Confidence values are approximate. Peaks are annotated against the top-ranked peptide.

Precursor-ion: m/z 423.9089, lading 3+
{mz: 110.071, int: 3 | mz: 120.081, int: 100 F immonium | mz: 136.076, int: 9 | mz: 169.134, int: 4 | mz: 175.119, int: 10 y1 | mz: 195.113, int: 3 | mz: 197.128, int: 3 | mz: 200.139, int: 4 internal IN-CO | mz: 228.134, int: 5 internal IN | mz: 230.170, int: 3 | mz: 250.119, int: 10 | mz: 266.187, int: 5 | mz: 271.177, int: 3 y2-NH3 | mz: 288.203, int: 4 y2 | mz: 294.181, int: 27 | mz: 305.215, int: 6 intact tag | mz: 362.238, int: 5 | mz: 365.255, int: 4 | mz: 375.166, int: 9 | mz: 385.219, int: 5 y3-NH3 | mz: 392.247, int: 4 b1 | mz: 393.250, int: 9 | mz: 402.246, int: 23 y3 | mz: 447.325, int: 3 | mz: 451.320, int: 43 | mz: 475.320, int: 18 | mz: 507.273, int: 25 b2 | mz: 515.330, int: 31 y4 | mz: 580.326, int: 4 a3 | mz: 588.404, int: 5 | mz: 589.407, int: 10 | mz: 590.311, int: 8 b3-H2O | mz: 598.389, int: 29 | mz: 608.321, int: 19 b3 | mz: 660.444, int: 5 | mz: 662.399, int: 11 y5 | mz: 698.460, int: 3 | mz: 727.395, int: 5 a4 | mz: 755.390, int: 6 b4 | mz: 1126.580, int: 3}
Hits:
#1 [TMTpro]-SDTFINLR (99%)
Chemical formula: C50[13C]7H93N13[15N]2O17
Precursor error: -0.1 ppm
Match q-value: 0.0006
Residues whose order the peaks leave open: none

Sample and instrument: The sample analysed here came from Rattus norvegicus. Experimental condition: material: hippocampus; time: young adult (8 weeks old at start); tmt mix: ethanol gavage and water gavage rats; fraction: 4. Enzymatic digestion was performed using trypsin. MS/MS acquired on Q Exactive HF.